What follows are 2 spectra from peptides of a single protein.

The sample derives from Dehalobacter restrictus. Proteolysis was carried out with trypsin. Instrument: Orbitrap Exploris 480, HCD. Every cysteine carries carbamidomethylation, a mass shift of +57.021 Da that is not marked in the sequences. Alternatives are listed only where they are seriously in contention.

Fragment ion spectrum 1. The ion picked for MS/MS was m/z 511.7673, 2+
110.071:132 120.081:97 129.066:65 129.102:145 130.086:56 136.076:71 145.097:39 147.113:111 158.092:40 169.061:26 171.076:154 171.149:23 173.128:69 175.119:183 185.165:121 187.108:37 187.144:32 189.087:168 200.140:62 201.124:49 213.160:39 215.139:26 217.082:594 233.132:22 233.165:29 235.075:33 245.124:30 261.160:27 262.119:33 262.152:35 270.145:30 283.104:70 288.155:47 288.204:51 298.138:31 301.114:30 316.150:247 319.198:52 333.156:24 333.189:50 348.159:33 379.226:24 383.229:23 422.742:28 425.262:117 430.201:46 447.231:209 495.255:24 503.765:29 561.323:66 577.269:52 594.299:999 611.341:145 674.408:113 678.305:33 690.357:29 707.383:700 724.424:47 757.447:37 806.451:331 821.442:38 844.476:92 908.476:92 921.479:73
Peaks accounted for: 175.12 -> y1+ | 262.15 -> y2+ | 333.19 -> y3+ | 447.23 -> y4+ | 594.30 -> y5+ | 707.38 -> y6+ | 806.45 -> y7+ | 921.48 -> y8+ | 217.08 -> b2+ | 316.15 -> b3+ | 158.09 -> y1-NH3+ | 245.12 -> y2-NH3+ | 430.20 -> y4-NH3+ | 577.27 -> y5-NH3+ | 298.14 -> b3-H2O+ | 189.09 -> a2+ | 288.16 -> a3+ | 185.17 -> int. VI-CO | 213.16 -> int. VI | 233.17 -> int. IF-CO | 261.16 -> int. IF | 262.12 -> int. FN | 333.16 -> int. FNA | 120.08 -> Imm-F
Sequences that fit:
1. TDVIFNASR, 0.99
Probable second peptide in the scan: ISM(ox)LLETAK (2+), giving 147.11 -> y1+ | 201.12 -> b2+ | 319.20 -> y3+ | 348.16 -> b3+ | 561.32 -> y5+ | 674.41 -> y6+ | 821.44 -> y7+ | 908.48 -> y8+

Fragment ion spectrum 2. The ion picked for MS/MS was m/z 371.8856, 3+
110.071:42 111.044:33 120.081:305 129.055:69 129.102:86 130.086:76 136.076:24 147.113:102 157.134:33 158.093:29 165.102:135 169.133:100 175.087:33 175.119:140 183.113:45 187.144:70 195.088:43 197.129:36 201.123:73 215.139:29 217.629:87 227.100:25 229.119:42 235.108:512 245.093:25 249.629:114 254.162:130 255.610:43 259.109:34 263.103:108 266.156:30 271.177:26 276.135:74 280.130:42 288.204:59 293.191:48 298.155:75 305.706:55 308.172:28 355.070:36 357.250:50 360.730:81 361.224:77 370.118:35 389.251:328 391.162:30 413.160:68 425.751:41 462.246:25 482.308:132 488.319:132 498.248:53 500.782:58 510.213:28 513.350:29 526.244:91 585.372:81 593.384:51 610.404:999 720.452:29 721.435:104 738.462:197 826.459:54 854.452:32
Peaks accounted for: 147.11 -> y1+ | 357.25 -> y3+ | 513.35 -> y4+ | 610.40 -> y5+ | 305.71 -> y5++ | 738.46 -> y6+ | 500.78 -> y8++ | 229.12 -> b2+ | 854.45 -> b7+ | 129.10 -> y1-H2O+ | 130.09 -> y1-NH3+ | 721.44 -> y6-NH3+ | 361.22 -> y6-NH3++ | 201.12 -> a2+ | 826.46 -> a7+ | 391.16 -> int. DFQ | 120.08 -> Imm-F
Sequences that fit:
1. IDFQPRPLK, 0.99
Probable second peptide in the scan: AM(ox)HGLPVTIR (3+), giving 175.12 -> y1+ | 288.20 -> y2+ | 389.25 -> y3+ | 413.16 -> b4+ | 488.32 -> y4+ | 526.24 -> b5+ | 585.37 -> y5+

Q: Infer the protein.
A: Homoserine kinase (thrB, A0A857DKY1).

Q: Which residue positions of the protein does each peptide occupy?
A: IDFQPRPLK (69-77), TDVIFNASR (187-195).

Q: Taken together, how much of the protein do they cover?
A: 6% coverage, from 18 of 299 residues.